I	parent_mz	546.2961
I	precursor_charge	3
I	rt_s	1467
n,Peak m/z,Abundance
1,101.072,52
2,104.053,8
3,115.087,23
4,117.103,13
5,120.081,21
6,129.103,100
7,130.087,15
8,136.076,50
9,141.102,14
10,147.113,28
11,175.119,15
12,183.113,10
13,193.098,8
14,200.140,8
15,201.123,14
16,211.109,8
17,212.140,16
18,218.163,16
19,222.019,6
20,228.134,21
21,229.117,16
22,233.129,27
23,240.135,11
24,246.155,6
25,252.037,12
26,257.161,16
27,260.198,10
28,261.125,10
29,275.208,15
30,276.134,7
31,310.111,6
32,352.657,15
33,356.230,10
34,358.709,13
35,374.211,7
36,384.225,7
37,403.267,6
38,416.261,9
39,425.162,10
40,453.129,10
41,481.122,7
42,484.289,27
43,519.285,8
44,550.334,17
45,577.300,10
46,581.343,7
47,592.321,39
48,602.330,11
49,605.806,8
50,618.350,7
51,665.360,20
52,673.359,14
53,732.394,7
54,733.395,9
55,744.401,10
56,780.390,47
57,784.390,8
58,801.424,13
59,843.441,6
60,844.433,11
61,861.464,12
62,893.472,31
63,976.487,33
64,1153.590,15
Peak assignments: a1 = 101.072 | b2-H2O^2 = 120.081 | y1-H2O = 129.103 | y1-NH3 = 130.087 | immonium Y = 136.076 | y1 = 147.113 | b2-NH3 = 240.135 | b2 = 257.161 | y2 = 275.208 | b3 = 356.230 | y3 = 403.267 | b4 = 484.289 | y4 = 550.334 | y9^2 = 577.300 | b5 = 581.343 | y5 = 665.360 | b6 = 744.401 | y6 = 780.390 | y7 = 893.472 | y9 = 1153.590
Ranked matches:
- [+57.0215]-AKVQPYLDDFQKK (weak)
- AK[+57.0215]VQPYLDDFQKK (very weak)
Measured neutral mass: 1635.866 Da

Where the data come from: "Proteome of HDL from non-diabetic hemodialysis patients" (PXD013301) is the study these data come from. The sample was prepared from Homo sapiens. Experimental condition: material: HDL from plasma; clinical group: healthy control (potential kidney donor). Peptides were generated by digestion with trypsin. Acquired on Q Exactive.